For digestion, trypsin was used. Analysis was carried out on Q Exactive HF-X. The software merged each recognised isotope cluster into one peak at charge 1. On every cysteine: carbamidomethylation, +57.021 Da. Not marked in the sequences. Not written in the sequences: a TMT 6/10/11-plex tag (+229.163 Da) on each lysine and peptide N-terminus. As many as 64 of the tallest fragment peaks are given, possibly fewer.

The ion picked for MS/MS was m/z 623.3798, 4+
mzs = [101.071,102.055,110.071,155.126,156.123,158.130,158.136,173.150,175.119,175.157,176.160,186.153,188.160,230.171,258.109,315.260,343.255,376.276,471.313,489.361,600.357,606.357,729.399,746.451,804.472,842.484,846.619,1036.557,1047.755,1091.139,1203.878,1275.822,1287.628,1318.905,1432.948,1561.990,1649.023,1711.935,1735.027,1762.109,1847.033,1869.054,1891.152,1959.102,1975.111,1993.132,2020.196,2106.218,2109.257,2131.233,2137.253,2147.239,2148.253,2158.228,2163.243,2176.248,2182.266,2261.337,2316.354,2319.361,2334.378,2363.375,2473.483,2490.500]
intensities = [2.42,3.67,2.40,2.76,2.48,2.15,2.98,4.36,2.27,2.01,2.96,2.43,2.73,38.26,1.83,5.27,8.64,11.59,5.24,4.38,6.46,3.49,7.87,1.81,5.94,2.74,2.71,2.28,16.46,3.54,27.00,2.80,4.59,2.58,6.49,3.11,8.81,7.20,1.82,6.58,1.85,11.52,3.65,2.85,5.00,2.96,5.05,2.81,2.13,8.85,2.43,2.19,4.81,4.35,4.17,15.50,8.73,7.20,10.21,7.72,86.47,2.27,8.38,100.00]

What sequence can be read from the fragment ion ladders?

The precursor appears at m/z 623.3798 with charge 4+; its neutral mass is 2489.490 Da.

y ions: C-terminus first, starting mass water plus a proton (19.018):
y1 376.276: +357.258 = K(+229.16)
y2 489.361: +113.085 = L/I
y3 846.619: +357.258 = K(+229.16)
y4 1203.878: +357.259 = K(+229.16)
y5 1318.905: +115.027 = D
y6 1432.948: +114.043 = N
y7 1561.990: +129.042 = E
y8 1649.023: +87.033 = S
y9 1762.109: +113.086 = L/I
y10 1891.152: +129.043 = E
y11 2020.196: +129.044 = E
y12 2148.253: +128.057 = Q
Delta mass, final y ion to intact peptide (MH+): 342.24 = L/I with the terminal +229.16

b ions, from the N-terminus, starting at a proton (1.007):
b1 343.255: +342.248 = L/I with the terminal +229.16
b2 471.313: +128.058 = Q
b3 600.357: +129.044 = E
b4 729.399: +129.042 = E
b5 842.484: +113.085 = L/I
b(n) 1287.628: +445.144 = residues not identified by this step

Peptide match LQEELSENDKKIK; calc. mass 2489.488 Da. These steps cannot tell L from I.

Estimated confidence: 0.99
Ions assigned: imm Q (101.07), imm E (102.06), tag ion (230.17), a1 (315.26), b1 (343.26), y1 (376.28), b2 (471.31), y2 (489.36), b3 (600.36), b4 (729.40), b5 (842.48), y3 (846.62), y4 (1203.88), b9 (1287.63), y5 (1318.91), y6 (1432.95), y7 (1561.99), y8 (1649.02), y9 (1762.11), y10 (1891.15), y11 (2020.20), y12-NH3 (2131.23), y12 (2148.25), precursor (2490.50)